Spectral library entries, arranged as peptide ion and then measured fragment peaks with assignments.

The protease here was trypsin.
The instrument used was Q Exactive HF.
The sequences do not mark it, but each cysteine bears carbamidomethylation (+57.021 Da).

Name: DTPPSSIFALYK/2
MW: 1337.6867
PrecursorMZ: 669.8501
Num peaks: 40
120.08 24 immonium F
126.05 6
129.10 18 y1-H2O
130.09 11 y1-NH3
136.08 37 immonium Y
144.07 10
147.11 22 y1
157.10 5 int PS-CO
169.10 6
173.13 5 int SI-CO
183.15 4
185.09 5 int PS
189.09 15 a2
195.11 5 int PP
199.18 4
201.12 9 int SI
217.08 6 b2
233.16 9
240.13 5
249.16 5
282.14 5 int PPS
296.12 4 b3-H2O
310.18 18 y2
318.18 5
482.26 4 int PPSSI
494.29 6 y4
513.29 31 y9++
561.81 100 y10++
603.31 5 int PSSIFA
629.33 4 int PPSSIF
641.36 6 y5
700.36 10
754.44 4 y6
785.45 4
813.44 12
841.49 7 y7
928.51 13 y8
1025.56 33 y9
1077.58 4
1122.61 9 y10
Conf.: 99%

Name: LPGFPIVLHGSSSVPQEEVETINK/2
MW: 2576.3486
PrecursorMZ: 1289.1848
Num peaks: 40
226.12 22 int PQ
261.15 41 y2
302.15 10 int PGF
374.24 9 y3
387.24 25 a4
415.23 22 b4
475.28 26 y4
484.20 16 int PQEE
512.28 17 b5
583.27 16 int PQEEV
604.33 24 y5
611.35 19 int PGFPIV
625.37 9 b6
703.39 16 y6
712.31 18 int PQEEVE
724.43 26 b7
795.35 18
832.43 9 y7
837.52 15 b8
870.91 8 y16++
959.53 9
974.60 29 b9
977.52 18
1082.06 28 y20++
1093.55 17 b21-H2O++
1184.10 25 y22++
1186.60 100 y10
1232.62 19 y23++
1278.67 17
1280.15 22 parent-H2O++
1373.75 38 b14-H2O
1391.77 72 b14
1603.77 48 y15
1740.85 49 y16
1741.81 28
1853.95 28 y17
1854.91 16
1952.96 17 y18
2103.05 9 b20
2163.09 10 y20
Conf.: 99%

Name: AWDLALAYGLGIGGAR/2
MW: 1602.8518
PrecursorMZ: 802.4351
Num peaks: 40
120.08 77
129.10 14
130.06 25
136.08 41 immonium Y
143.12 23
159.09 37 immonium W
175.12 39 y1
183.15 80
185.13 13
187.09 12
201.12 23
211.14 62
217.10 12
229.12 13
234.12 100
258.12 34 b2
300.15 25 int DLA
302.11 12
303.05 14
324.23 14
359.17 25
371.19 12
373.15 83 b3
530.30 31 y6
557.27 24 b5
565.27 12
693.33 46
700.40 57 y8
701.42 16
792.40 62
863.48 89 y9
905.47 36
934.51 86 y10
1019.53 75
1047.60 81 y11
1118.63 45 y12
1119.61 31
1132.61 82
1245.69 27
1342.75 81
Conf.: 99%